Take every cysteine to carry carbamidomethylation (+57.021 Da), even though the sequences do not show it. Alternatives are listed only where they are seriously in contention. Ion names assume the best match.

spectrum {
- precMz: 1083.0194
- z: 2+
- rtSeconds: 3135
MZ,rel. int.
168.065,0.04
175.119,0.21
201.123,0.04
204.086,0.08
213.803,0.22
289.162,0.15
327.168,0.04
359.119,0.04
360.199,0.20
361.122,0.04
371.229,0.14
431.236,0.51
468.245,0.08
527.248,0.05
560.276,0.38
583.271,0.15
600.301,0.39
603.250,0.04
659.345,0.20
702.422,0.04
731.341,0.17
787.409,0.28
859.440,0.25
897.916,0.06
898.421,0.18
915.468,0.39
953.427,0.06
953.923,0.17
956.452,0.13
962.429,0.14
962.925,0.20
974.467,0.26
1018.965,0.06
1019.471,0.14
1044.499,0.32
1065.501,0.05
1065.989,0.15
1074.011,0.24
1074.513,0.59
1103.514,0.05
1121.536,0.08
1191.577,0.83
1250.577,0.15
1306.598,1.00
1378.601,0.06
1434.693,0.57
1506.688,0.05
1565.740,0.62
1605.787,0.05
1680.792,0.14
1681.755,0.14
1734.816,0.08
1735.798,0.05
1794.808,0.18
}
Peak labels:
* 175.119 = y1
* 289.162 = y2
* 359.119 = internal-END
* 360.199 = y3
* 371.229 = b3
* 431.236 = y4
* 468.245 = b4-NH3
* 560.276 = y5
* 583.271 = b5-NH3
* 600.301 = b5
* 659.345 = y6
* 731.341 = b6
* 787.409 = y7
* 859.440 = b7
* 897.916 = y15²⁺
* 915.468 = y8
* 953.427 = y16-H2O²⁺
* 953.923 = y16-NH3²⁺
* 956.452 = b8-H2O
* 962.429 = y16²⁺
* 962.925 = y16²⁺ 13C
* 974.467 = b8
* 1018.965 = y17²⁺
* 1019.471 = y17²⁺ 13C
* 1044.499 = y9
* 1074.011 = parent-H2O²⁺
* 1074.513 = parent-NH3²⁺
* 1103.514 = b9-H2O
* 1121.536 = b9
* 1191.577 = y10
* 1250.577 = b10
* 1306.598 = y11
* 1434.693 = y12
* 1506.688 = b12
* 1565.740 = y13
* 1605.787 = b13
* 1680.792 = y14
* 1734.816 = b14
* 1794.808 = y15
Suggested sequence: KLENDMKDFEQQVEAANR (almost certain)
Calculated monoisotopic mass: 2164.0219 Da
Precursor error: +1.1 ppm
Explained intensity: 89%
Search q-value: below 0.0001
Protein match: Myosin motor domain-containing protein (DPMN_026642, A0A9D4RDQ0)
Protein positions: 1514-1531
Observed mass: 2164.024 Da
Residues the ladder does not order: none

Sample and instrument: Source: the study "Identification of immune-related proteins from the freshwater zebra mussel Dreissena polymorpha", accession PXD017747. Sample from Dreissena polymorpha. Protease: trypsin. Measured on Q Exactive HF.